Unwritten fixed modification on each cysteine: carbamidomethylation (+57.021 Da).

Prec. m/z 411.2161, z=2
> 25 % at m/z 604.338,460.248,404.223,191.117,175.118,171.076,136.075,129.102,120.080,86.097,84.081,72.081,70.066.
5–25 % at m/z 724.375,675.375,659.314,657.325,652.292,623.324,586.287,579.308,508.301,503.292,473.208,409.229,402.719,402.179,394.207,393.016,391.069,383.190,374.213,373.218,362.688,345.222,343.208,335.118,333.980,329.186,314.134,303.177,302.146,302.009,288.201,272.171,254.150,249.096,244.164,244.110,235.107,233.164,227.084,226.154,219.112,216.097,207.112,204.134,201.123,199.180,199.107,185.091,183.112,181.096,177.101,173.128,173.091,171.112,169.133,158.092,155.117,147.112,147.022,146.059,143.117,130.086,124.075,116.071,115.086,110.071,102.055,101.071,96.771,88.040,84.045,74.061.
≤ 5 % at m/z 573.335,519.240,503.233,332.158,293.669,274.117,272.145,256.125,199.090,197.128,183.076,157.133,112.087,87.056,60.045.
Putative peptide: PTDVHPR, 0.80; alternatively something unlisted, 0.20
Precursor neutral mass: 820.418 Da
Matched peaks: {"y1": 175.12, "y2": 272.17, "y3": 409.23, "y4": 508.30, "y5": 623.32, "y6": 724.38, "y6++": 362.69, "b2": 199.11, "b3": 314.13, "y1-NH3": 158.09, "b2-H2O": 181.10, "a2": 171.11, "Imm-P": 70.07, "Imm-V": 72.08, "Imm-T": 74.06, "Imm-D": 88.04, "Imm-H": 110.07, "Imm-R-NH3": 112.09}

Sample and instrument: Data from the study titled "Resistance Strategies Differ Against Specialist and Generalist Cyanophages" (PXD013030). Conditions of this sample: organism: Synechococcus; treatment: cyanophage infection. Protein cleavage by trypsin. Recorded with HCD fragmentation (instrument: Q Exactive).